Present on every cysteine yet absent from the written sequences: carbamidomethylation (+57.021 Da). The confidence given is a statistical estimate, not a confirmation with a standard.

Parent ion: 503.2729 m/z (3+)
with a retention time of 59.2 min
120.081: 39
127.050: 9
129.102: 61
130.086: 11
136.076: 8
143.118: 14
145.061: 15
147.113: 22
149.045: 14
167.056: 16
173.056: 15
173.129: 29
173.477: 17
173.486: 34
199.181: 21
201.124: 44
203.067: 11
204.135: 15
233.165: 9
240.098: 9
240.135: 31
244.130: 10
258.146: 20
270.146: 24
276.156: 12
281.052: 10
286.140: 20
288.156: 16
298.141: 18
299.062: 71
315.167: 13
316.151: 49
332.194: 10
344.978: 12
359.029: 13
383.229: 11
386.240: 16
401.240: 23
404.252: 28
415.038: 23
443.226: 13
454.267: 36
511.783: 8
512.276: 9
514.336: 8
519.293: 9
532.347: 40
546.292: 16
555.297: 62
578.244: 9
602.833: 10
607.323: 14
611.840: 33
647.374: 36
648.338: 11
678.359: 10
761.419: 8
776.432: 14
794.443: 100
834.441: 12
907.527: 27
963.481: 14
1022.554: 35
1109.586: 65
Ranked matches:
  DGIISDIFDKKEK, very high
Modifications: none; Formula: C67H110N16O23; Calculated monoisotopic mass: 1506.7930 Da; Precursor error: +2.6 ppm; Intensity explained: 64%; Bond coverage: 11 of 12; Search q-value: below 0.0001; Protein match: Interferon-induced, double-stranded RNA-activated protein kinase (EIF2AK2, P19525); Location: 500-512; Residues whose order the peaks leave open: D1-G2
Explained peaks: 120.081 is Imm-F; 129.102 is y1-H2O; 130.086 is y1-NH3; 145.061 is a2; 147.113 is y1; 173.056 is b2; 173.129 is internal IS-CO; 201.124 is internal IS; 203.067 is internal SD; 244.130 is internal DK; 258.146 is a3; 276.156 is y2; 286.140 is b3; 298.141 is internal ISD-H2O; 316.151 is internal ISD; 386.240 is y3-H2O; 404.252 is y3; 454.267 is y7(2+); 511.783 is y8(2+); 514.336 is y4-H2O; 519.293 is internal FDKK; 532.347 is y4; 546.292 is y9-H2O(2+); 555.297 is y9(2+); 602.833 is y10-H2O(2+); 611.840 is y10(2+); 647.374 is y5; 776.432 is y6-H2O; 794.443 is y6; 907.527 is y7; 1022.554 is y8; 1109.586 is y9

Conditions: Sample from Homo sapiens. Sample conditions: strain: HEK293 (PKR suppressed); material: cells; time: 48 h after transfection; extract: GFP-Trap pull-down, tryptic digest. Cleaved with trypsin. Which instrument? Orbitrap Fusion.